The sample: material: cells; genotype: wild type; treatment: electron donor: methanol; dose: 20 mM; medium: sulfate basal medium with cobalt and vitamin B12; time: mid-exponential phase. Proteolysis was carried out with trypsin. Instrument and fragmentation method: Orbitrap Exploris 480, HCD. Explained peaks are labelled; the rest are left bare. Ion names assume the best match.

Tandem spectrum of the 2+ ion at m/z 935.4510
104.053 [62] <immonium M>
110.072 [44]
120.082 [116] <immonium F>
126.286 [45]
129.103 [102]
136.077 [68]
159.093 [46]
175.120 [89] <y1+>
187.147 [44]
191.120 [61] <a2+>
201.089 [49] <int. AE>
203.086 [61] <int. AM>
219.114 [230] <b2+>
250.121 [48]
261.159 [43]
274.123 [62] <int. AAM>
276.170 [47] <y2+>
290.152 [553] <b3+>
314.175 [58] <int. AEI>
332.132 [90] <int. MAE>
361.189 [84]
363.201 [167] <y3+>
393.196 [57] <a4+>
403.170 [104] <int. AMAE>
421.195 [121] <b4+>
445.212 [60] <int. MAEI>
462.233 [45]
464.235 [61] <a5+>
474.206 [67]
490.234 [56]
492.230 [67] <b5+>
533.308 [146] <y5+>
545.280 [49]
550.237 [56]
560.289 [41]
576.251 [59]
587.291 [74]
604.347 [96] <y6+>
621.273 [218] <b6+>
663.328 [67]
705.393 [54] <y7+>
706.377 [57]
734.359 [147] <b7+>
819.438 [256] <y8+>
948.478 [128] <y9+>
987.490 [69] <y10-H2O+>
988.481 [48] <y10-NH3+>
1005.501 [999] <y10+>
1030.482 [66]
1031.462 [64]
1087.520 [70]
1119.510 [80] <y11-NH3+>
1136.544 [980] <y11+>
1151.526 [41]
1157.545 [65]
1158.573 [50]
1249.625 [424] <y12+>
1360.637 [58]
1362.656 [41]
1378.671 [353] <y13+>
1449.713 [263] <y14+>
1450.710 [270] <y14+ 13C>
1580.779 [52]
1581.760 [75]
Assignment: FAAMAEIMGENTAGLSTR
Confidence: high
Alternatives: nothing close
Modifications: none; Calculated monoisotopic mass: 1868.8761 Da; Error: +6.1 ppm; Protein: L-threonine dehydrogenase (C3Y92_00550, A0A4P6HFU0); Residues: 304-321; Neutral mass: 1868.887 Da